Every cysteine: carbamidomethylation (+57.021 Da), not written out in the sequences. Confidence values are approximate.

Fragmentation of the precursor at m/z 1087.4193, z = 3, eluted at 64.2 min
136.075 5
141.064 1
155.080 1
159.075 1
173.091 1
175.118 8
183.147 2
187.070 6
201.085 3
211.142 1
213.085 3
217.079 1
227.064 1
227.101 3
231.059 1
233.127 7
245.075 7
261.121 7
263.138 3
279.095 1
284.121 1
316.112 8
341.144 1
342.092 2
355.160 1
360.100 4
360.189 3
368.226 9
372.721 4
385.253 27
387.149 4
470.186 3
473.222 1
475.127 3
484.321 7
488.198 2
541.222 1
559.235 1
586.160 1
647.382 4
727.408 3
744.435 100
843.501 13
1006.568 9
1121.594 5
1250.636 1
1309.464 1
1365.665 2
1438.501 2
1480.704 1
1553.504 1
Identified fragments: 136.075 is imm(Y); 155.080 is int. AT-H2O; 159.075 is a2+; 173.091 is int. AT; 175.118 is y1+; 183.147 is int. PL-CO; 187.070 is b2+; 201.085 is int. EA; 211.142 is int. PL; 217.079 is int. DE-CO; 227.064 is int. DE-H2O; 231.059 is int. DD; 233.127 is int. PY-CO; 245.075 is int. DE; 261.121 is int. PY; 263.138 is int. YV; 279.095 is int. DY; 316.112 is b3+; 342.092 is int. DED-H2O; 360.100 is int. DED; 360.189 is int. YVP; 368.226 is y3-NH3+; 372.721 is y6++; 385.253 is y3+; 387.149 is b4+; 470.186 is b5-H2O+; 475.127 is int. DEDD; 484.321 is y4+; 488.198 is b5+; 541.222 is b6-H2O+; 559.235 is b6+; 647.382 is y5+; 727.408 is y6-NH3+; 744.435 is y6+; 843.501 is y7+; 1006.568 is y8+; 1121.594 is y9+; 1250.636 is y10+; 1309.464 is b13-H3PO4+; 1365.665 is y11+; 1438.501 is b25++; 1480.704 is y12+
Assignment: ADEATAGGS[+79.9663]RS[+79.9663]EDEDEDDEDYVPYVPLR
Confidence: firm, 98%
Other candidates: none
Modified residues: phosphorylation on S9 and phosphorylation on S11 | Chemical formula: C128H192N34O62P2 | Theoretical neutral mass: 3259.2392 Da | Precursor mass error: -0.9 ppm | Matched intensity: 95% | Bond coverage: 16 of 27 | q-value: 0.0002 | Order not fixed by the main ion series: A1-D2, G7-E16, P26-L27

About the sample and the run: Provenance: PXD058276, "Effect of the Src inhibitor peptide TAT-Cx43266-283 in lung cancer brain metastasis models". Organism(s): Mus musculus. Conditions of this sample: extract: phosphopeptides (titanium dioxide enrichment). Cleaved with trypsin. Acquisition was done on Q Exactive.